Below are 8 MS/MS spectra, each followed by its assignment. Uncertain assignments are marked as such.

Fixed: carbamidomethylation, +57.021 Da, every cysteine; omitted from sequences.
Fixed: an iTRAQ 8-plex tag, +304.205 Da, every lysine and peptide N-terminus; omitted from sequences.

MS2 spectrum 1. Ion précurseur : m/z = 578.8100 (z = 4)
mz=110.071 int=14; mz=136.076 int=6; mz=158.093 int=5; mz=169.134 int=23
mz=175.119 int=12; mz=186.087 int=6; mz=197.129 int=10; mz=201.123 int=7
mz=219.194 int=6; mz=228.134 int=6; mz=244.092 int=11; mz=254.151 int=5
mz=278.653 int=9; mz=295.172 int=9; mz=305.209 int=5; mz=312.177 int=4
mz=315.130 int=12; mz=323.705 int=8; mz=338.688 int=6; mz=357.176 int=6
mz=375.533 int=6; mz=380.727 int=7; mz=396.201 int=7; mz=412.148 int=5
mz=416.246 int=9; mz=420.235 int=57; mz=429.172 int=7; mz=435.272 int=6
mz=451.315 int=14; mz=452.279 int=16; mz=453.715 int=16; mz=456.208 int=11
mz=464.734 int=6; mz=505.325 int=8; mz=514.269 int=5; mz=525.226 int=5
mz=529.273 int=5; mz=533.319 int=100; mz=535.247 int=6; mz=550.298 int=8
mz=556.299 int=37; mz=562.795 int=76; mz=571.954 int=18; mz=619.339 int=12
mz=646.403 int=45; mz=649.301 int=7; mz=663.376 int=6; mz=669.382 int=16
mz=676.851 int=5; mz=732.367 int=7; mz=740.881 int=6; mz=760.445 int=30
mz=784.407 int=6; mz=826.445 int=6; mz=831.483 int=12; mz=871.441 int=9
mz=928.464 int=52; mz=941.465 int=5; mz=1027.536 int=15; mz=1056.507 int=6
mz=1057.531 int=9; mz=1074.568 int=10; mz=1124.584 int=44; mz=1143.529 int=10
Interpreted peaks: 175.12: y1+ +R; 312.18: y2+ +H; 556.30: y4+ +PF; 278.65: y4++; 669.38: y5+ +L; 784.41: y6+ +D; 871.44: y7+ +S; 928.46: y8+ +G; 464.73: y8++; 1027.54: y9+ +V; 514.27: y9++; 1124.58: y10+ +P; 562.80: y10++; 375.53: y10+++; 619.34: y11++ +L; 676.85: y12++ +D; 740.88: y13++ +Q; 420.24: b1+ +D; 533.32: b2+ +I; 646.40: b3+ +L; 760.45: b4+ +N; 831.48: b5+ +A; 1074.57: b7+ +QD; 158.09: y1-NH3+; 732.37: y13-NH3++; 505.33: a2+; 169.13: int(PV-CO); 186.09: int(NA); 197.13: int(PV); 228.13: int(LN); 244.09: int(QD); 254.15: int(PVG); 315.13: int(AQD); 357.18: int(QDL); 429.17: int(NAQD); 456.21: int(PVGSD); 110.07: imm(H)
Potential peptides: {"DILNAQDLPVGSDLPFHR selected as M+1": "98%"}
Modifications: only the fixed ones | Molecular formula: C96[13C]7H163N28[15N]O31 | Order taken from the database: P15-F16

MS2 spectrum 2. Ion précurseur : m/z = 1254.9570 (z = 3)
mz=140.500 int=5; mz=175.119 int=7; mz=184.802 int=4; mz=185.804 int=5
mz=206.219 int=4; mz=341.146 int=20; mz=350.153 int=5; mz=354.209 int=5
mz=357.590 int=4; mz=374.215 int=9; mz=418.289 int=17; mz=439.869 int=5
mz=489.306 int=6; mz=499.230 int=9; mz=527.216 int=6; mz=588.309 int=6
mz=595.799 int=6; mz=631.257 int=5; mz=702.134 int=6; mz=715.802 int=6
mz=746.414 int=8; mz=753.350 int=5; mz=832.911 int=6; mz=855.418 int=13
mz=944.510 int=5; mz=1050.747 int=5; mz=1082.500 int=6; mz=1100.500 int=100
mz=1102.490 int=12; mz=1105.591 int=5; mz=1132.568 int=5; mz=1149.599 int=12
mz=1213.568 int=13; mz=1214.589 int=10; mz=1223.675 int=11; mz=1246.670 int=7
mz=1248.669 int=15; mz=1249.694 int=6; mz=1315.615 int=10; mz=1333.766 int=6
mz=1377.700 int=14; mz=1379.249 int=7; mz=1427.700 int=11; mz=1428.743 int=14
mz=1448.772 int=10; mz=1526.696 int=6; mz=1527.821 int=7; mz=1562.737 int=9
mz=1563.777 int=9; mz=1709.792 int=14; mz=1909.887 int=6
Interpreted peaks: 175.12: y1+ +R; 374.22: y3+ +AQ; 753.35: y6+ +YTD; 1100.50: y9+ +PSY; 1213.57: y10+ +I; 1427.70: y12+ +LT; 418.29: b1+ +I; 1149.60: b8+; 1248.67: b9+ +V; 1377.70: b10+ +E; 1448.77: b11+ +A; 1082.50: y9-H2O+; 944.51: b6-NH3+; 1132.57: b8-NH3+; 341.15: int(PQD)
Potential peptides: {"IAQETNTSVEANM(ox)PQDWVLTIPSYYTDAQR selected as M+1": "80%", "IAQETNTSVEAN(deam)M(ox)PQDWVLTIPSYYTDAQR": "5%"}
Either deamidation, or the instrument picked a heavier isotope.

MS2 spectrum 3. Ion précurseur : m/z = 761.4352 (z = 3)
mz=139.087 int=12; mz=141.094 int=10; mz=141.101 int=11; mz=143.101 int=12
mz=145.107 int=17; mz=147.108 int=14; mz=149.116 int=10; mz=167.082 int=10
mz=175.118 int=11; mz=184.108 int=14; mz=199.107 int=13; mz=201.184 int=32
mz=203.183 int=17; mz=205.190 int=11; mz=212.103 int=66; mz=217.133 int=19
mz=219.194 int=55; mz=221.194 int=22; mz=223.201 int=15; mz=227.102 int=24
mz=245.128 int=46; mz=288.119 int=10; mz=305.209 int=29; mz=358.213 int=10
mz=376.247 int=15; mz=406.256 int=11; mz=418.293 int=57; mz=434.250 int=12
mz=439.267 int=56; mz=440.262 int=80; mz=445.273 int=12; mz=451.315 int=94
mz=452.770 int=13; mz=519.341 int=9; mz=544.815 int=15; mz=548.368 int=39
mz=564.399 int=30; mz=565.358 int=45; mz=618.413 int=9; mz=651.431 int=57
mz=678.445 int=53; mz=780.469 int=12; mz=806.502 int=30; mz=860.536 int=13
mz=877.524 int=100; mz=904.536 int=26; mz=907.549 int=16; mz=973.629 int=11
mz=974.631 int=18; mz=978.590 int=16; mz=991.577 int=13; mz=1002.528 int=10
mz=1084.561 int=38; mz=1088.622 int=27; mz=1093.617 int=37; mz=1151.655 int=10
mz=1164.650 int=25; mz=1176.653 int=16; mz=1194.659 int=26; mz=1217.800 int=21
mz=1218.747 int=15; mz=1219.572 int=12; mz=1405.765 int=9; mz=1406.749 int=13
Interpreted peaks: 451.32: y1+ +K; 564.40: y2+ +L; 651.43: y3+ +S; 780.47: y4+ +E; 877.52: y5+ +P; 439.27: y5++; 991.58: y6+ +N; 1088.62: y7+ +P; 544.82: y7++; 418.29: b1+ +I; 565.36: b2+ +F; 678.45: b3+ +I; 806.50: b4+ +Q; 907.55: b5+ +T; 978.59: b6+ +A; 1093.62: b7+ +D; 1194.66: b8+ +T; 1405.77: b10+ +PN; 1176.65: b8-H2O+; 184.11: int(PN-CO); 199.11: int(TP); 212.10: int(PN); 227.10: int(PE); 288.12: int(TAD); 305.21: intact tag
Potential peptides: {"IFIQTADTPNPESLK": "99%"}
Modifications: only the fixed ones | Molecular formula: C89[13C]14H168N24[15N]2O31 | Order taken from the database: none

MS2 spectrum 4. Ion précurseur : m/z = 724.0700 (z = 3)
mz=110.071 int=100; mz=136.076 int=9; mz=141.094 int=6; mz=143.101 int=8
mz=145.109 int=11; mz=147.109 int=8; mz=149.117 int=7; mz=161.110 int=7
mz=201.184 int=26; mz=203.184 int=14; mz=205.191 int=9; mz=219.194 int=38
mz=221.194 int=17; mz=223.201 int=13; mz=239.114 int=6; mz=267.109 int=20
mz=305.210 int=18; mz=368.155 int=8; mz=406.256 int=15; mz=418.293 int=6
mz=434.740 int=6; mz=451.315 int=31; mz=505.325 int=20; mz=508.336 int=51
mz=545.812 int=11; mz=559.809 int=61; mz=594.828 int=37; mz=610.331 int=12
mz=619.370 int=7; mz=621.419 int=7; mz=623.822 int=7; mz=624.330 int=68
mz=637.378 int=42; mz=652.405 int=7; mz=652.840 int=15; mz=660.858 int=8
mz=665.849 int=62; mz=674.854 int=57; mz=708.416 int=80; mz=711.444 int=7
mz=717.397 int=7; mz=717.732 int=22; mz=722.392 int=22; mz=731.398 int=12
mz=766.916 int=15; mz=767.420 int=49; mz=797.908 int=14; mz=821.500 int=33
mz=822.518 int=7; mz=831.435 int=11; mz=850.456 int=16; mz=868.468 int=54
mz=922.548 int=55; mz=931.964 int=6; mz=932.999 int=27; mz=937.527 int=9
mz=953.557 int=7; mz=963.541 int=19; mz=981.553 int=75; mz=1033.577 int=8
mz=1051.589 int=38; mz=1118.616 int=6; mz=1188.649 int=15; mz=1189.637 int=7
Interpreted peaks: -
Potential peptides: unidentified

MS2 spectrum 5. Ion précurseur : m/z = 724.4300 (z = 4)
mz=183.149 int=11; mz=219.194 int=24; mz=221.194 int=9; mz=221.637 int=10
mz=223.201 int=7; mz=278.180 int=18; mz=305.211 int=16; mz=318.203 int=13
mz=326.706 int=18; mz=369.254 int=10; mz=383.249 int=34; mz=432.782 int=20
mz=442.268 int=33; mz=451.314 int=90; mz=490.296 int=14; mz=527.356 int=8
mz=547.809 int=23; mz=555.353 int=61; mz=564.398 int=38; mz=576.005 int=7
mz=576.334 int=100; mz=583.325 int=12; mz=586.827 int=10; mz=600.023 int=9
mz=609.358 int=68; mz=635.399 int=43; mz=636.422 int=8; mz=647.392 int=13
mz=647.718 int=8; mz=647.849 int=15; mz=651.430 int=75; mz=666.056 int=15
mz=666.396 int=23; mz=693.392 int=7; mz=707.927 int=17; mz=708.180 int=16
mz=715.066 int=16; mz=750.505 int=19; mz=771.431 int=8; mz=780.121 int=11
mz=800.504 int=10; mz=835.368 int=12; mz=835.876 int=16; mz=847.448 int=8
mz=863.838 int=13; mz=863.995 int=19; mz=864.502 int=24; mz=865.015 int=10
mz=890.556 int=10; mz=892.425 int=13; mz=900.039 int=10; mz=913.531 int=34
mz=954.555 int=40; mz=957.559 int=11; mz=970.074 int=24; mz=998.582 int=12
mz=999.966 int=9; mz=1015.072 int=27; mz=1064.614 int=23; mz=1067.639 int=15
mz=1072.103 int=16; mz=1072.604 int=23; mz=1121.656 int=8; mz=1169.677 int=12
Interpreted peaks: 451.31: y1+ +K; 564.40: y2+ +I; 651.43: y3+ +S; 750.51: y4+ +V; 954.56: y6+ +GM(ox); 1067.64: y7+ +I; 900.04: y11++; 957.56: y12++ +D; 1015.07: y13++ +D; 1064.61: y14++ +V; 1169.68: y16++ +PI; 780.12: y16+++; 442.27: b1+ +H; 221.64: b1++; 555.35: b2+ +L; 278.18: b2++; 326.71: b3++ +P; 383.25: b4++ +I; 432.78: b5++ +V; 490.30: b6++ +D; 547.81: b7++ +D; 583.33: b8++ +A; 647.85: b9++ +E; 864.00: b10++ +K; 576.33: b10+++; 913.53: b11++ +V; 609.36: b11+++; 970.07: b12++ +I; 998.58: b13++ +G; 666.06: b13+++; 1072.10: b14++ +M(ox); 715.07: b14+++; 890.56: y6-CH4SO+; 527.36: a2+; 707.93: precursor-CH4SO++++; 305.21: intact tag; 666.40: b13+++ iso1; 708.18: precursor-CH4SO++++ iso1; 864.50: b10++ iso1; 1072.60: b14++ iso1
Potential peptides: {"HLPIVDDAEKVIGM(ox)VSIK selected as M+2": "99%"}
Modifications: oxidation on M14 | Molecular formula: C109[13C]21H222N31[15N]3O36S | Order taken from the database: none

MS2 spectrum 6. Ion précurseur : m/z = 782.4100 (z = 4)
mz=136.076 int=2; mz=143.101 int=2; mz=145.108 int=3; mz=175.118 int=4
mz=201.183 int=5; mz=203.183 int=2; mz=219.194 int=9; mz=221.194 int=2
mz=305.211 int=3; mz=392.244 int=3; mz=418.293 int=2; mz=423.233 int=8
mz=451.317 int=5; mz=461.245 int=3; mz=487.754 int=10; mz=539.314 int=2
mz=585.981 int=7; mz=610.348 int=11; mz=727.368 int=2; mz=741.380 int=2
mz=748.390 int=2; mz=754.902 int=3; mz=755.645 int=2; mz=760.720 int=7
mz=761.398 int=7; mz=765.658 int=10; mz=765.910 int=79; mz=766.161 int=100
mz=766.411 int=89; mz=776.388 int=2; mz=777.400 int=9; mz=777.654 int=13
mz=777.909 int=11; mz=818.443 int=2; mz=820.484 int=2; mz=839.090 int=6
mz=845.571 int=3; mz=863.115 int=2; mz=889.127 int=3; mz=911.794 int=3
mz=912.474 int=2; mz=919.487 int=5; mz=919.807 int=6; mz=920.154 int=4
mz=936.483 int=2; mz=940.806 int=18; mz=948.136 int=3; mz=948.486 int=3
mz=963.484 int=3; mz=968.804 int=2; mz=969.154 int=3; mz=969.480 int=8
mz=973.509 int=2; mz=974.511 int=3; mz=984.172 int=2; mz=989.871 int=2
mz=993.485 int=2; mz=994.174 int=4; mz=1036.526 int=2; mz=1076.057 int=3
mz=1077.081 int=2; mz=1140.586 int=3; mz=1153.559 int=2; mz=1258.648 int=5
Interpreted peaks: 175.12: y1+ +R; 461.25: y4+ +TAN; 423.23: y7++ +LRD; 974.51: y8+ +E; 487.75: y8++; 585.98: y12+++; 839.09: y19+++; 911.79: y21+++ +FA; 392.24: b1+ +S; 539.31: b2+ +F; 610.35: b3+ +A; 820.48: b5+ +PL; 1076.06: b14++; 1140.59: b15++ +E; 984.17: b21+++; 765.91: precursor-CH4SO++++; 777.40: precursor-H2O++++; 777.65: precursor-NH3++++; 136.08: imm(Y); 305.21: intact tag; 766.16: precursor-CH4SO++++ iso1; 766.41: precursor-CH4SO++++ iso2; 777.91: precursor-NH3++++ iso1
Potential peptides: {"SFAPLSM(ox)SLDKYADELRDTANR selected as M+2": "80%"}

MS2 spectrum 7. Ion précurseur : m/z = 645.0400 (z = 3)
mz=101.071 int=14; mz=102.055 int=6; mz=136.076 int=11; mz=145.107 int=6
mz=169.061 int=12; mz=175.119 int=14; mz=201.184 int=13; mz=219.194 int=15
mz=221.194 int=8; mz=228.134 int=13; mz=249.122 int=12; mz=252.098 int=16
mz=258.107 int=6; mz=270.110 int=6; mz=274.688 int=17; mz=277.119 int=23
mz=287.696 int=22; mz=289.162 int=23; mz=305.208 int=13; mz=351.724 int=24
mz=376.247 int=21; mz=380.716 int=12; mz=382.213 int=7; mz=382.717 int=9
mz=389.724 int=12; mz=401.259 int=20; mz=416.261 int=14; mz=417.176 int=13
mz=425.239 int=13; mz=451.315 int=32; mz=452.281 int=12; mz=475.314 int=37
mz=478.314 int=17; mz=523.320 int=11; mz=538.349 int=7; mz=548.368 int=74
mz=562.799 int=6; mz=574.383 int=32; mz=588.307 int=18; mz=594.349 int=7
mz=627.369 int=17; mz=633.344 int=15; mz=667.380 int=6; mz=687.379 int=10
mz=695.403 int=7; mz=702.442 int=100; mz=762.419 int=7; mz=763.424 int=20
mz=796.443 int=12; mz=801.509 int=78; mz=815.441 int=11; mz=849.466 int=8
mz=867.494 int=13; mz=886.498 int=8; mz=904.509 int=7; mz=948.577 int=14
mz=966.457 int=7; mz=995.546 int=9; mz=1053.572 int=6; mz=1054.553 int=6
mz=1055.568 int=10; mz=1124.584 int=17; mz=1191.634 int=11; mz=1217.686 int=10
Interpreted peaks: 451.32: y1+ +K; 548.37: y2+ +P; 274.69: y2++; 376.25: b1+ +A; 523.32: b2+ +F; 594.35: b3+ +A; 695.40: b4+ +T; 796.44: b5+ +T; 867.49: b6+ +A; 995.55: b7+ +Q; 1124.58: b8+ +E; 849.47: b6-H2O+; 101.07: imm(Q); 102.06: imm(E)
Potential peptides: {"AFATTAQEFLPK selected as M+1": "99%"}
Modifications: only the fixed ones | Molecular formula: C76[13C]14H142N20[15N]2O24 | Order taken from the database: F9-L10

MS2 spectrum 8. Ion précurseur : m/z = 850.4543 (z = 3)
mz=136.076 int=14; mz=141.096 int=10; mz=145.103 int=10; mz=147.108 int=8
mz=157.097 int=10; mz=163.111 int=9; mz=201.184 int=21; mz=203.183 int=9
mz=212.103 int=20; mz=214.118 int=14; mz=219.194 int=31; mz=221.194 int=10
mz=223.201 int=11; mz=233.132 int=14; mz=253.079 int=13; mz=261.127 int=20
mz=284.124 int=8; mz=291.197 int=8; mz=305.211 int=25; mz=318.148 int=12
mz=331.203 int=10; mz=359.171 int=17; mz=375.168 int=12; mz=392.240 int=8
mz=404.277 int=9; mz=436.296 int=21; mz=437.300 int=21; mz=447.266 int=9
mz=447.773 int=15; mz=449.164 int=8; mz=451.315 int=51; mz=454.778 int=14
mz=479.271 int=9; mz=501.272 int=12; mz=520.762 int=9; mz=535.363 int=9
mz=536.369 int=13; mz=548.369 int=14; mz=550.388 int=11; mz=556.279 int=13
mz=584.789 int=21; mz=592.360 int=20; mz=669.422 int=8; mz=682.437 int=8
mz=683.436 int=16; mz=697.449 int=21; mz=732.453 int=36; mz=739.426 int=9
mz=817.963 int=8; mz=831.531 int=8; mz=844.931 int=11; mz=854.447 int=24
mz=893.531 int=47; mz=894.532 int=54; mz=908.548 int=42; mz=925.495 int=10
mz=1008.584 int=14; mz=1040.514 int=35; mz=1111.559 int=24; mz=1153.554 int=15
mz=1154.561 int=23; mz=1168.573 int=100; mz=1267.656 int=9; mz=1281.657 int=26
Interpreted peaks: 451.32: y1+ +K; 550.39: y2+ +V; 697.45: y3+ +F; 908.55: y5+ +PN; 454.78: y5++; 392.24: b1+ +S; 479.27: b2+ +S; 592.36: b3+ +I; 739.43: b4+ +F; 854.45: b5+ +D; 925.50: b6+ +A; 1040.51: b7+ +D; 1111.56: b8+ +A; 1168.57: b9+ +G; 1281.66: b10+ +I; 359.17: int(PNF); 449.16: int(FDAD); 305.21: intact tag
Potential peptides: {"SSIFDADAGIMLN(deam)PNFVK selected as M+1": "70%", "SSIFDADAGIMLNPNFVK selected as M+2": "20%"}
Either deamidation, or the instrument picked a heavier isotope.

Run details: This one is from Phaeodactylum tricornutum. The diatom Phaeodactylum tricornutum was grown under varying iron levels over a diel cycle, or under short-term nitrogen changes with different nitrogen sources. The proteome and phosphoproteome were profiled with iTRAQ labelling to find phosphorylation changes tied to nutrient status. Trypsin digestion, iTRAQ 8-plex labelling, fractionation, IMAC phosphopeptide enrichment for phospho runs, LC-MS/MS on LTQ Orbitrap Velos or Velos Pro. Protease for the digest: trypsin. Which instrument? LTQ Orbitrap Velos.